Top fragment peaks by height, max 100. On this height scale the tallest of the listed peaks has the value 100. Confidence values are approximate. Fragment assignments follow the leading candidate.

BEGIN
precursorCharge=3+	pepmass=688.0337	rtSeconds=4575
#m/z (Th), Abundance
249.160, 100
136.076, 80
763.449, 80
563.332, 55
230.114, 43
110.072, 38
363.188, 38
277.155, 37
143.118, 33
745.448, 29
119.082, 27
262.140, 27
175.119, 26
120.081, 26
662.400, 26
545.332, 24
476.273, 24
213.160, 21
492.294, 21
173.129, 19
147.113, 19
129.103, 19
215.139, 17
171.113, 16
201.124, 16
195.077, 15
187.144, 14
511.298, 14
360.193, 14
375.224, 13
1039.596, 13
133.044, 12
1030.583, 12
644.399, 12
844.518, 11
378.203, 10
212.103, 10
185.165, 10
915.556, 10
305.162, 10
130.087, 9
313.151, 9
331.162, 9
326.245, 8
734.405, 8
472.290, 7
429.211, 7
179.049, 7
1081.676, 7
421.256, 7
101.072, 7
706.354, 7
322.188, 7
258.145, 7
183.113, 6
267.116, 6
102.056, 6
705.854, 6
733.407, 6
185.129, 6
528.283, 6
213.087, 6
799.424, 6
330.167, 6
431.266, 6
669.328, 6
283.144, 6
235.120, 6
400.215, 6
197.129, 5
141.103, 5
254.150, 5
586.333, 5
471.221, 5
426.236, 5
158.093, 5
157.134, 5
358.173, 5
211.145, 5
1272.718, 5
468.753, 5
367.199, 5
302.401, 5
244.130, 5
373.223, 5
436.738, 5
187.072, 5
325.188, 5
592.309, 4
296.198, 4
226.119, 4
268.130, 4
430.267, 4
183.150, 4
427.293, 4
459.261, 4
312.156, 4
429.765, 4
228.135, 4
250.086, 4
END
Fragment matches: 101.072 -> Imm-Q, 129.103 -> y1-H2O+, 130.087 -> y1-NH3+, 133.044 -> Imm-C(cam), 147.113 -> y1+, 212.103 -> b2-H2O+, 213.087 -> b2-NH3+, 230.114 -> b2+, 244.130 -> y2-H2O+, 262.140 -> y2+, 313.151 -> b3-H2O+, 331.162 -> b3+, 373.223 -> y7++, 375.224 -> y3+, 426.236 -> b4-H2O+, 545.332 -> y5+, 644.399 -> y6+, 745.448 -> y7+, 844.518 -> y8+, 915.556 -> y9+, 1030.583 -> y10+, 1272.718 -> y11+
Candidate: TQTLC[Carbamidomethyl]SVK[GG]DAVTVGLLDK
Match probability: 99%
Modified residues: carbamidomethylation on C5 and a diglycine remnant of ubiquitin on K8
Molecular formula: C87H152N24O31S
Precursor error: +0.8 ppm
Bond coverage: 12 of 17
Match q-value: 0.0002
Source protein: Microtubule-actin cross-linking factor 1, isoforms 1/2/3/4/5 (MACF1, Q9UPN3)
Protein positions: 2383-2400
Species: Homo sapiens
Measured neutral mass: 2061.079 Da

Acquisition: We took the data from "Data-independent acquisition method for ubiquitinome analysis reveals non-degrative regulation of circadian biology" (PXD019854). Sample from Homo sapiens. The sample: strain: U2OS; material: cells; treatment: MG132 (proteasome inhibitor); dose: 10 µM; time: 4 h; medium: DMEM with 10% fetal bovine serum; extract: diGly (K-ε-GG) antibody enrichment; fraction: pool P1. Digestion: trypsin. The spectra come from Q Exactive, and fragmentation was by HCD.